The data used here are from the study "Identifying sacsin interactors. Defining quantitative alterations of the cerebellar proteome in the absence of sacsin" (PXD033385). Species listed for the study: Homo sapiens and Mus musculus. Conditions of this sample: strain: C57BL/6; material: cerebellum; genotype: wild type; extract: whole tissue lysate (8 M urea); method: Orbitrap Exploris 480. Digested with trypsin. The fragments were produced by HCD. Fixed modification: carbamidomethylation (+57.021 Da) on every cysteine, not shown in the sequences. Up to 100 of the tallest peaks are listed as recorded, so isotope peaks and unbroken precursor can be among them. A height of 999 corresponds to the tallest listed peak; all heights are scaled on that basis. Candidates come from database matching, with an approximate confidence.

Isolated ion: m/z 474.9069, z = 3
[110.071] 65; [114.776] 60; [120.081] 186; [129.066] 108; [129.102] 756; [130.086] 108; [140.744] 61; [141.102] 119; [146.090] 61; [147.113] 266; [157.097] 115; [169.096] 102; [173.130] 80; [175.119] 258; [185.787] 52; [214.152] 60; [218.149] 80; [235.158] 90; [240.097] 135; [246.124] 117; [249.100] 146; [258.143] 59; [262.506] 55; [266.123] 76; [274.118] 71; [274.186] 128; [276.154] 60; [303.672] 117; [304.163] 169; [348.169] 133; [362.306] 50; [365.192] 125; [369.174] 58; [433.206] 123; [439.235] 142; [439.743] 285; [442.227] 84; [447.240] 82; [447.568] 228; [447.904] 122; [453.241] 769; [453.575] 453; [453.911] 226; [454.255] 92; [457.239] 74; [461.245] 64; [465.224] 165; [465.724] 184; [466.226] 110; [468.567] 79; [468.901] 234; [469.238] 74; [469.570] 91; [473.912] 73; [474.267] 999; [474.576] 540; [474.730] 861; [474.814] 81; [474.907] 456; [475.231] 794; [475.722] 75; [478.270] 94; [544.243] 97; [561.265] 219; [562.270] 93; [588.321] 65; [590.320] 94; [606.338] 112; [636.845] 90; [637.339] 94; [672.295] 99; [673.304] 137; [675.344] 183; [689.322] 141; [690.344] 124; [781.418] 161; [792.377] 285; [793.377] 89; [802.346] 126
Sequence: QHVLQQQQEER
Confidence: 99%
Elemental formula: C58H95N21O21 | Monoisotopic mass: 1421.7011 Da | Error: -1.6 ppm | Observed mass: 1421.699 Da | Order taken from the database: Q1-H2, L4-Q5
Marked peaks: 110.071 imm H, 175.119 y1, 249.100 b2-NH3, 266.123 b2, 303.672 b5++, 304.163 y2, 348.169 b3-NH3, 365.192 b3, 433.206 y3, 461.245 b4-NH3, 468.901 prec-H2O+++, 469.238 prec-H2O+++ iso1, 469.570 prec-H2O+++ iso2, 474.907 prec+++, 544.243 y4-NH3, 561.265 y4, 562.270 y4 iso1, 588.321 b5-H2O, 606.338 b5, 672.295 y5-NH3, 689.322 y5